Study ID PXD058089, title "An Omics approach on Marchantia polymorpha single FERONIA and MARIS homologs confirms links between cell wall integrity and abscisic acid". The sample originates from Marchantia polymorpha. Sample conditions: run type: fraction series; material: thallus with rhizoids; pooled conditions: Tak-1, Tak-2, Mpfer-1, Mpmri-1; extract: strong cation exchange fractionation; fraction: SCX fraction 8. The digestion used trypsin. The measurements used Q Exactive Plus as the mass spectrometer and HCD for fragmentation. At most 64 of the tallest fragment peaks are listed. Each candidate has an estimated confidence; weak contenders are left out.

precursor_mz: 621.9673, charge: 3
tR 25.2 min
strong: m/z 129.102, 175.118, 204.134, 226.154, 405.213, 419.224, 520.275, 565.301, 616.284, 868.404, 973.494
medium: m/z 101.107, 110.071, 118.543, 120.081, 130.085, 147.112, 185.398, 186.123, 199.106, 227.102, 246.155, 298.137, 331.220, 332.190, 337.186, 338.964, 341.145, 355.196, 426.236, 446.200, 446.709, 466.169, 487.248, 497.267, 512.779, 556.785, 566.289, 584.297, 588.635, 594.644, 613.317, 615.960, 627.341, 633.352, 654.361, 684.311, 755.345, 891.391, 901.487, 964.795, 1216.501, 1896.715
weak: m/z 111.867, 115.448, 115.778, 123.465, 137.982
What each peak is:
147.112,y1 +K
204.134,y2 +G
332.190,y3 +Q
419.224,y4 +S
520.275,y5 +T
633.352,y6 +L
973.494,y9 +PNE
487.248,y9++
565.301,y10++ +R
684.311,y12++ +SC[+47.9847]
755.345,y14++ +AA
868.404,y16++ +PE
226.154,b2 +KP
355.196,b3 +E
426.236,b4 +A
497.267,b5 +A
584.297,b6 +S
891.391,b8 +C[+47.9847]R
446.200,b8++
616.284,b11++ +PNE
129.102,y1-H2O
130.085,y1-NH3
186.123,y2-H2O
556.785,y10-NH3++
337.186,b3-H2O
566.289,b6-H2O
101.107,a1
615.960,precursor-H2O+++
199.106,internal-PE-CO
227.102,internal-PE
298.137,internal-PEA
341.145,internal-PNE
466.169,internal-ASC[+47.9847]R
What it could be: {"KPEAASC[+47.9847]RPNELTSQGK": "90%"}
Elemental formula: C74H126N24O30S
Theoretical neutral mass: 1862.8792 Da
Precursor mass error: +0.4 ppm
Matched intensity: 70%
Bonds covered: 14 of 16